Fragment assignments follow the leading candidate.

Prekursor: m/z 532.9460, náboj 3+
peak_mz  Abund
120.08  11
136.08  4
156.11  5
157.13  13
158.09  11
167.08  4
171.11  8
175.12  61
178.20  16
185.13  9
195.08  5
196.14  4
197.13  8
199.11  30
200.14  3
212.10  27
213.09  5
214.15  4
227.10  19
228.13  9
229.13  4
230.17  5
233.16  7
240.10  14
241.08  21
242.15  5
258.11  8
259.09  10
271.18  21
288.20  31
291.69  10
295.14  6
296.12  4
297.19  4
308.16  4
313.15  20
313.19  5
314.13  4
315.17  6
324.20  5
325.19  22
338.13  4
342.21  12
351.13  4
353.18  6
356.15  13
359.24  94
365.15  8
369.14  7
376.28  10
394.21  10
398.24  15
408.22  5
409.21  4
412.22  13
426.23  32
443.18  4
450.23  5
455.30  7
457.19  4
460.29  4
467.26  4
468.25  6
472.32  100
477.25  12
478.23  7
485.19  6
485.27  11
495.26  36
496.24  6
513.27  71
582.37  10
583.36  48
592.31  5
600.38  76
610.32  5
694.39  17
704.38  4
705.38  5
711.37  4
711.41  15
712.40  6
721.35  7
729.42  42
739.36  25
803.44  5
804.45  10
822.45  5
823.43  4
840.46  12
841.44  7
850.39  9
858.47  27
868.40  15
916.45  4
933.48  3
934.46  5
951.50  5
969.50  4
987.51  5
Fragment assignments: y4 = 472.32 | y3 = 359.24 | y5 = 600.38 | b5 = 513.27 | y1 = 175.12 | y5-NH3 = 583.36 | y6 = 729.42 | b5-H2O = 495.26 | b4 = 426.23 | y2 = 288.20 | b2 = 199.11 | y7 = 858.47 | internal PN = 212.10 | b7 = 739.36 | internal PNL = 325.19 | internal EE-H2O = 241.08 | y2-NH3 = 271.18 | b3 = 313.15 | internal PE = 227.10 | y6-H2O = 711.41 | a4 = 398.24 | b8 = 868.40 | internal EQ-H2O = 240.10 | internal PNLS = 412.22 | internal PEE = 356.15 | internal LA-CO = 157.13 | y7-H2O = 840.46 | y3-NH3 = 342.21 | y1-NH3 = 158.09 | a5 = 485.27 | internal EE = 259.09 | internal LA = 185.13 | internal NL = 228.13 | b8-H2O = 850.39 | internal EQ = 258.11 | a2 = 171.11 | y4-NH3 = 455.30 | y7-NH3 = 841.44 | b7-H2O = 721.35 | b3-H2O = 295.14 | b5-NH3 = 496.24 | internal NLS = 315.17 | internal PEEE = 485.19 | y6-NH3 = 712.40 | b4-H2O = 408.22 | internal QL = 242.15 | internal QLA = 313.19 | y8 = 987.51 | b6 = 610.32 | b6-H2O = 592.31 | b4-NH3 = 409.21 | internal SPE = 314.13 | internal PEE-H2O = 338.13 | y8-H2O = 969.50 | internal QL-CO = 214.15 | internal SPEE = 443.18 | b3-NH3 = 296.12 | a7 = 711.37 | internal NL-CO = 200.14
First choice: TPNLSPEEEQLALR
Estimated probability: 0.95
Monoisotopic mass: 1595.8155 Da
Precursor error: +0.4 ppm
From protein: Urocanate hydratase (Uroc1, Q8VC12)
Order not fixed by the main ion series: T1-P2

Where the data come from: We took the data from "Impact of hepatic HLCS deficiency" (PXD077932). Sampled organism(s): Mus musculus. Experimental condition: run type: fraction series; material: liver; genotype: Hlcs floxed; time: 24 h fasted; tmt mix: eGFP-injected control and iCre-injected Hlcs liver knockout; fraction: 19. The enzyme used for digestion was trypsin. Instrument: Orbitrap Fusion Lumos; fragmentation: HCD.